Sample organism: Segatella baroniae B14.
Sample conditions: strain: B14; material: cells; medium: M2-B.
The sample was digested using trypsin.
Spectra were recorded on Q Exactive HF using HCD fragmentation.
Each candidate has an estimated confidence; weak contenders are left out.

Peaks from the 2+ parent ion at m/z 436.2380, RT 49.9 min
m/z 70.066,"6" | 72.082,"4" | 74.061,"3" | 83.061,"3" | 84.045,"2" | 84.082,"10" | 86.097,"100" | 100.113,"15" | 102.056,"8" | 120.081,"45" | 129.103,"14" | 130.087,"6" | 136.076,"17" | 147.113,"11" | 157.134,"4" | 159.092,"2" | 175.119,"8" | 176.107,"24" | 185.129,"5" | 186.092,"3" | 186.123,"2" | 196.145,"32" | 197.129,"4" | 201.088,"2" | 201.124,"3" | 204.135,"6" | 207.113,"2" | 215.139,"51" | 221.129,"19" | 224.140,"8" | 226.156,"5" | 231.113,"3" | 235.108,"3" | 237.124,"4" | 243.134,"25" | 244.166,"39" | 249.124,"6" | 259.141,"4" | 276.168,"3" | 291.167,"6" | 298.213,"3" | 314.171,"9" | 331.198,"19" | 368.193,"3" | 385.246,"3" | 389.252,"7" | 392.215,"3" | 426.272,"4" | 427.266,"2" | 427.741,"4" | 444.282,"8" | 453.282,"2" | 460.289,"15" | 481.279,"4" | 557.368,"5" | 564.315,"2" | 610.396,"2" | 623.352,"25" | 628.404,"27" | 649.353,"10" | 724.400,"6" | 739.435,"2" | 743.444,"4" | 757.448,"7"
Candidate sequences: {"FTYALTR": 0.99}
PTMs: none
Calculated monoisotopic mass: 870.4600 Da
Precursor error: +1.7 ppm
Bond coverage: 6 of 6
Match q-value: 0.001
Source protein: Thiol oxidoreductase (PBR_0669, D8DZR2)
Residues: 323-329
Measured neutral mass: 870.461 Da
Interpreted peaks: 175.119 (y1+), 276.168 (y2+), 389.252 (y3+), 460.289 (y4+), 623.352 (y5+), 724.400 (y6+), 249.124 (b2+), 259.141 (y2-NH3+), 231.113 (b2-H2O+), 221.129 (a2+), 74.061 (Imm-T), 86.097 (Imm-L/I), 120.081 (Imm-F), 136.076 (Imm-Y)